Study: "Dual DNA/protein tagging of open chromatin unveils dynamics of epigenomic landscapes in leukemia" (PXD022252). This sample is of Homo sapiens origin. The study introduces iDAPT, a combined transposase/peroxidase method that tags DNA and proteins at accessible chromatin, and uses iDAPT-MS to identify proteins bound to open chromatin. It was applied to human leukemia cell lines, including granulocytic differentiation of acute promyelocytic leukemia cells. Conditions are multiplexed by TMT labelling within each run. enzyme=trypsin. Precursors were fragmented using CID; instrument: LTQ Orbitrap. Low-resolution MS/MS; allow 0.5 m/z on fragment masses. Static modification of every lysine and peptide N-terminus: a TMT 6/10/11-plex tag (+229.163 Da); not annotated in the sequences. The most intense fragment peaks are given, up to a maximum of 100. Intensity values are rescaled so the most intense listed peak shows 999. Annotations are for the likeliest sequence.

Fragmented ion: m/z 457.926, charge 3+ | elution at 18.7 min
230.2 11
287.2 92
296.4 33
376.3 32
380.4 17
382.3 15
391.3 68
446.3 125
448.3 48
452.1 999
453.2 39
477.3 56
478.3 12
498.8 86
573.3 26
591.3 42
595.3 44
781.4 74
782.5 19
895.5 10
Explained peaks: 376.3: y1 +K; 477.3: y2 +T; 591.3: y3 +N; 296.4: y3^2; 595.3: b3 +TYT; 781.4: b4 +W; 391.3: b4^2; 895.5: b5 +N; 448.3: b5^2; 498.8: b6^2 +T; 573.3: y3-H2O; 287.2: y3-H2O^2; 452.1: parent-H2O^3; 478.3: y2 iso1; 782.5: b4 iso1
Best candidate: TYTWNTK
Probability: 95%
Alternative assignments: none in contention
Theoretical neutral mass: 1370.7600 Da
Explained intensity: 89%
Bond coverage: 4 of 6
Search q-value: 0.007
From protein: Pre-mRNA-processing factor 40 homolog A (PRPF40A, O75400)
Taxon: Homo sapiens
Neutral mass: 1370.756 Da